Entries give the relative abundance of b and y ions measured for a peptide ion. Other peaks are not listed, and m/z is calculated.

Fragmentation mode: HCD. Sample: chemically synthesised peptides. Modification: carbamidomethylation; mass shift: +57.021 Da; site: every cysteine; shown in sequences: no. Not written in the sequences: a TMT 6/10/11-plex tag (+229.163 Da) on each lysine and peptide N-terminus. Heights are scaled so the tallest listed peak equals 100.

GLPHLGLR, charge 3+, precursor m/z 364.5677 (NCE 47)
175.119 (28) y1
287.192 (100) b1
298.187 (1) y5 2+
345.224 (11) y3
400.276 (77) b2
458.309 (10) y4
497.328 (1) b3
595.367 (1) y5

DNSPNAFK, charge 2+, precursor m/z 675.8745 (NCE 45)
345.197 (100) b1
376.276 (39) y1
459.240 (13) b2
523.344 (16) y2
546.272 (12) b3
594.381 (11) y3
708.424 (4) y4
757.368 (8) b5
805.477 (13) y5
828.405 (4) b6
892.509 (3) y6
975.473 (2) b7
1006.552 (8) y7

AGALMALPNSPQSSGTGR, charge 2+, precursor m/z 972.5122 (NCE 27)
175.119 (5) y1
232.140 (1) y2
301.207 (14) b1
333.188 (1) y3
358.229 (6) b2
390.210 (5) y4
429.266 (23) b3
477.242 (3) y5
542.350 (29) b4
564.274 (3) y6
673.390 (34) b5
744.428 (49) b6
789.385 (9) y8
857.512 (100) b7
876.417 (5) y9
990.460 (4) y10
1068.607 (4) b9
1087.513 (86) y11
1155.639 (7) b10
1200.597 (17) y12
1271.634 (17) y13
1402.674 (10) y14
1515.758 (6) y15
1586.796 (2) y16
1643.817 (4) y17

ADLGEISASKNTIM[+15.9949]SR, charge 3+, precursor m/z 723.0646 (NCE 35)
175.119 (38) y1
262.151 (38) y2
301.207 (24) b1
416.234 (100) b2
522.270 (5) y4
529.318 (19) b3
586.340 (24) b4
670.364 (10) y10 2+
715.382 (90) b5
715.916 (24) b10 2+
726.906 (14) y11 2+
772.938 (29) b11 2+
819.938 (10) y13 2+
823.462 (43) b12 2+
828.466 (24) b6
876.480 (24) y14 2+
880.004 (29) b13 2+
915.498 (14) b7
933.993 (10) y15 2+
953.521 (10) b14 2+
986.536 (10) b8
997.037 (14) b15 2+
1073.568 (5) b9

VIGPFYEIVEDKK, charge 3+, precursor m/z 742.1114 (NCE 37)
329.239 (100) b1
367.270 (90) y2 2+
376.276 (26) y1
424.784 (15) y3 2+
442.323 (55) b2
489.305 (12) y4 2+
499.344 (42) b3
538.839 (14) y5 2+
595.381 (20) y6 2+
659.903 (9) y7 2+
733.534 (31) y2
741.434 (14) y8 2+
743.465 (56) b5
814.969 (5) y9 2+
848.561 (17) y3
863.495 (22) y10 2+
892.006 (39) y11 2+
906.529 (14) b6
925.029 (2) b12 2+
948.548 (27) y12 2+
977.603 (28) y4
1076.672 (30) y5
1148.655 (10) b8
1189.756 (11) y6
1247.724 (4) b9
1318.798 (9) y7
1376.766 (3) b10
1481.862 (5) y8
1491.793 (12) b11
1628.930 (7) y9
1783.004 (2) y11

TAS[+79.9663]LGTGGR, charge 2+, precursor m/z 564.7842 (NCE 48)
175.119 (100) y1
232.140 (7) y2
289.162 (20) y3
331.218 (50) b1
390.210 (9) y4
402.255 (23) b2
447.231 (16) y5
560.315 (16) y6

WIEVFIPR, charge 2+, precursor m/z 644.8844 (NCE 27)
175.119 (43) y1
272.172 (77) y2
385.256 (21) y3
416.250 (100) b1
529.334 (39) b2
532.324 (19) y4
631.393 (84) y5
658.376 (84) b3
757.445 (33) b4
760.435 (33) y6
873.519 (46) y7
904.513 (46) b5
1017.597 (57) b6